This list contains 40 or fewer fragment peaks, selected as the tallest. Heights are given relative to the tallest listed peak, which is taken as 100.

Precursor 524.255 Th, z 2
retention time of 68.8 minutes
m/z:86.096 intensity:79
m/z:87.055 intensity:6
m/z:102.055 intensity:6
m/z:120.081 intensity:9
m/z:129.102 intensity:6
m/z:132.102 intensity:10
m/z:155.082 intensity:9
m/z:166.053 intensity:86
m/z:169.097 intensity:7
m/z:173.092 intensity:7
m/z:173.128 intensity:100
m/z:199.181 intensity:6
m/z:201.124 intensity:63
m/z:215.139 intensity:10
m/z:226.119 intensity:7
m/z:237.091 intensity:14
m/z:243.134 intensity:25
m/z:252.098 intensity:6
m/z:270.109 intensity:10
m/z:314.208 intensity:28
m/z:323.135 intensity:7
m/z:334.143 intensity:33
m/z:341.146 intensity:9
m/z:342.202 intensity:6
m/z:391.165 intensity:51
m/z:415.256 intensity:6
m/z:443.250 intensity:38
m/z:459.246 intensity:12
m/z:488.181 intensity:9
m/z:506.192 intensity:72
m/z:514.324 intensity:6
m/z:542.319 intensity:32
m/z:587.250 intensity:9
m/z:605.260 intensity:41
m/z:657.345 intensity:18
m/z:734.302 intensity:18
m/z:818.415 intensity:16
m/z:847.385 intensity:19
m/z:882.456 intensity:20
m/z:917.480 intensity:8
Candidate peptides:
#1 SLLEVDGPAM(+15.99)	0.99
Modifications: oxidation on M10
Calculated monoisotopic mass: 1046.4954 Da
Cleavages seen: 8 of 9
Protein: CASP8 and FADD-like apoptosis regulator (CFLAR, O15519)
Residues: 371-380
What each peak is: {"166.053": "y1", "237.091": "y2", "334.143": "y3", "391.165": "y4", "506.192": "y5", "605.260": "y6", "734.302": "y7", "847.385": "y8", "201.124": "b2", "314.208": "b3", "443.250": "b4", "542.319": "b5", "657.345": "b6", "882.456": "b9", "173.092": "y2-CH4SO", "488.181": "y5-H2O", "587.250": "y6-H2O", "173.128": "a2", "415.256": "a4", "514.324": "a5", "155.082": "int GP", "169.097": "int PA", "215.139": "int LE-CO", "226.119": "int GPA", "243.134": "int LE", "270.109": "int DGP", "341.146": "int DGPA", "342.202": "int LEV", "86.096": "imm. L/I", "102.055": "imm. E"}

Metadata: Sample: Homo sapiens. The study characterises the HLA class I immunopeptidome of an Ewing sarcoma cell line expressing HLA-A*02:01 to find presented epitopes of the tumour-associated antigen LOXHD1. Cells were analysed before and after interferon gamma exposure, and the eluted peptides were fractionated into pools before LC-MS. Conditions of this sample: run type: fraction series; strain: SK-N-MC expressing HLA-A*02:01; material: cells; health: Ewing sarcoma; treatment: interferon gamma; dose: 100 IU/mL; time: 24 h; extract: HLA class I peptides (bb7.2 immunoprecipitation); fraction: 2. Protease: none. The fragmentation method was HCD, and the measurements were made on Orbitrap Fusion.